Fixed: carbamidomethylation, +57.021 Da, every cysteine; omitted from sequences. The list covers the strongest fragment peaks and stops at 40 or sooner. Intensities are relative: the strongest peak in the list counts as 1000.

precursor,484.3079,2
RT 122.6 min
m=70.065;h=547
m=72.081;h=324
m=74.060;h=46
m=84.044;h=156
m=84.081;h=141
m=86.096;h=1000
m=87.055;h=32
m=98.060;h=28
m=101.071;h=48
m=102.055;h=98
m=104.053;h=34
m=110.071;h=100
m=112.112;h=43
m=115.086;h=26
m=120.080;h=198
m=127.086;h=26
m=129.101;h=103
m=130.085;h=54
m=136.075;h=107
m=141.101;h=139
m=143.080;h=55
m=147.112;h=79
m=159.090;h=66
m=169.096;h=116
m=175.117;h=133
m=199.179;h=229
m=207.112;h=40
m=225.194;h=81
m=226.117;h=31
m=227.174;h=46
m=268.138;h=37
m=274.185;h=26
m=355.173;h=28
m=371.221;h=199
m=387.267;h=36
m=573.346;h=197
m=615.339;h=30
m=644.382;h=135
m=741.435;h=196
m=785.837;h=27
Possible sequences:
#1 LLPAWLVR 0.99
Modifications: none
Molecular formula: C48H78N12O9
Monoisotopic mass: 966.6015 Da
Precursor error: -0.2 ppm
Matched intensity: 68%
Bonds covered: 6 of 7
Taxon: Sparus aurata
Order not shown by the fragments: none
Fragment matches: 70.065 [imm. P], 72.081 [imm. V], 86.096 [imm. L/I], 141.101 [int(PA-CO)], 159.090 [imm. W], 169.096 [int(PA)], 175.117 [y1], 199.179 [a2], 227.174 [b2], 274.185 [y2], 355.173 [int(PAW)], 371.221 [y6^2+], 387.267 [y3], 573.346 [y4], 644.382 [y5], 741.435 [y6]

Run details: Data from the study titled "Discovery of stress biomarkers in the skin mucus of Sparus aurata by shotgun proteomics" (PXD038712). The biological source of the sample is Sparus aurata. Sample conditions: material: skin mucus; treatment: repeated net-handling. Digestion was done with trypsin. These spectra were measured on Q Exactive.